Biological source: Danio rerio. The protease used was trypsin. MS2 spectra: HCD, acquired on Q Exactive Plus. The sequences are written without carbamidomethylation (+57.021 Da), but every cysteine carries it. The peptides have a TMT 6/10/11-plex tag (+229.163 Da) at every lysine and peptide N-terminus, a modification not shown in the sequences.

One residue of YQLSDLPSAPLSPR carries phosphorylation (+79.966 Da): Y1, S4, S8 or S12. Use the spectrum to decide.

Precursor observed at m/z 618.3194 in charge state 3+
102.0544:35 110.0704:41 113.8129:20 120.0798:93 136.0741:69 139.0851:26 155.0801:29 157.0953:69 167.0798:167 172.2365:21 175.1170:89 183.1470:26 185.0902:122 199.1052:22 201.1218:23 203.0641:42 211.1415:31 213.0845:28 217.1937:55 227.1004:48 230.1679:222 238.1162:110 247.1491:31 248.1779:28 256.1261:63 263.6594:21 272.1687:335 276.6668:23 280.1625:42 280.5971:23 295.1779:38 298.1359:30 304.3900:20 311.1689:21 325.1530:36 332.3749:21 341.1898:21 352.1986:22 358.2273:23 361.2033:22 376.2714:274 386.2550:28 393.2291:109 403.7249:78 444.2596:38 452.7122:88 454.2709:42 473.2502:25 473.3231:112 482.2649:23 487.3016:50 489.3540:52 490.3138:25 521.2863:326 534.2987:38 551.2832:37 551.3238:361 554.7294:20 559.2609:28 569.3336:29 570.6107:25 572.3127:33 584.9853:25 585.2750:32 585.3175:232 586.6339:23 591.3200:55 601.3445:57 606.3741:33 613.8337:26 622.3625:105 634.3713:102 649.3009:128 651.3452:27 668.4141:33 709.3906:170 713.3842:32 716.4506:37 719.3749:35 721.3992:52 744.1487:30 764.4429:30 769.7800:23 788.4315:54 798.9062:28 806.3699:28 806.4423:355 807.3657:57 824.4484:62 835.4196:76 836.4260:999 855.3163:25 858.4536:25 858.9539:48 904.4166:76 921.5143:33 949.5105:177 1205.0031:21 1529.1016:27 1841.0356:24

The observation of y5++ at 325.1530 and y5 at 649.3009 is consistent with S12 and inconsistent with S8. The evidence from y5 at 649.3009, b5 at 836.4260 and b6 at 949.5105 fits S12 and not S4. The evidence from b2 at 521.2863, b5 at 836.4260 and b6 at 949.5105 fits S12 and not Y1. YQLSDLPSAPLS[+79.9663]PR, with S12 as the site.

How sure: secure, 99%
Interpreted peaks: imm Y (136.0741), int. PS-CO (157.0953), int. PS-H2O (167.0798), y1 (175.1170), int. LP-CO (183.1470), int. PS (185.0902), int. LS (201.1218), int. SD (203.0641), int. LP (211.1415), whole tag (230.1679), int. PSA-H2O (238.1162), int. PSA (256.1261), y2 (272.1687), y5++ (325.1530), y3-H3PO4 (341.1898), b1 (393.2291), y8-H3PO4++ (403.7249), y8++ (452.7122), y4-H3PO4 (454.2709), b2 (521.2863), y5-H3PO4 (551.3238), a3 (606.3741), y6-H3PO4 (622.3625), b3 (634.3713), y5 (649.3009), y7-H3PO4 (709.3906), b4 (721.3992), y8-H3PO4 (806.4423), y7 (807.3657), b5 (836.4260), y8 (904.4166), a6 (921.5143), b6 (949.5105)